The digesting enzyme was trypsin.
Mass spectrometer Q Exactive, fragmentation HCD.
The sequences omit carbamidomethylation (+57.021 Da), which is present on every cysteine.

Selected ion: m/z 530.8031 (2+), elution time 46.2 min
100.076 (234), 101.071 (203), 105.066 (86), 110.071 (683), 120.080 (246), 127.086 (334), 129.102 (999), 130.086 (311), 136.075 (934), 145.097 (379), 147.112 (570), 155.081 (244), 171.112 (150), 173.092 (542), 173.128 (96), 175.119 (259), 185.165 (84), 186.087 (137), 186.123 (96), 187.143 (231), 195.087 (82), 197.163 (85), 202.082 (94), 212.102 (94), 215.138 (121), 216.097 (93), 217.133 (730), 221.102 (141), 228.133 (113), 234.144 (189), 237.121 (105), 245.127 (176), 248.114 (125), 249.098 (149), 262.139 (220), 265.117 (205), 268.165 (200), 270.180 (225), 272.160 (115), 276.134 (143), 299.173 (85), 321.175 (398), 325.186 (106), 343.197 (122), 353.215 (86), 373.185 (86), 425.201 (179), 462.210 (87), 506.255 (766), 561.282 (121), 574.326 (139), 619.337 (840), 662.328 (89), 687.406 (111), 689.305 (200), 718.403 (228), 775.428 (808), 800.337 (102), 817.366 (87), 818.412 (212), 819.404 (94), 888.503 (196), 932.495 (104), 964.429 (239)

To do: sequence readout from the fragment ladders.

In neutral form, the 2+ precursor at m/z 530.8031 has a mass of 1059.592 Da.

y ladder (C-terminus first), start = water + proton (19.018):
y1 147.112: +128.094 = K
y2 234.144: +87.032 = S
y3 321.175: +87.031 = S
y5 506.255: +185.080 = a gap consistent with A + N, or G + Q
y6 619.337: +113.082 = L/I
y7 718.403: +99.066 = V
y8 775.428: +57.025 = G
y9 888.503: +113.075 = L/I
Spacing between the final y ion and MH+: 172.10 = a gap consistent with A + T

Starting from a proton (1.007), the b series reads from the N-terminus:
b2 173.092: +172.085 = a gap consistent with A + T
b4 343.197: +170.105 = a gap consistent with A + V, or G + L/I

That gives [gap 172.085]LGVL[gap 185.080]SSK; these steps do not settle the rest. I and L are not distinguished.

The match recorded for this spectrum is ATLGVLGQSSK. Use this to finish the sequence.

172.085 Da is AT, whose residues add up to 172.085.
185.080 Da is GQ, whose residues add up to 185.080.
The whole peptide comes to 1059.592 Da, against 1059.592 measured.

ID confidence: 0.99
Identified fragments:
- y1, 147.112
- y2, 234.144
- y3, 321.175
- y5, 506.255
- y6, 619.337
- y7, 718.403
- y8, 775.428
- y9, 888.503
- b2, 173.092
- b4, 343.197
- y1-H2O, 129.102
- y1-NH3, 130.086
- b2-H2O, 155.081
- b3-H2O, 268.165
- b4-H2O, 325.186
- a2, 145.097
- internal-LGV, 270.180
- internal-TLG, 272.160
- imm Q, 101.071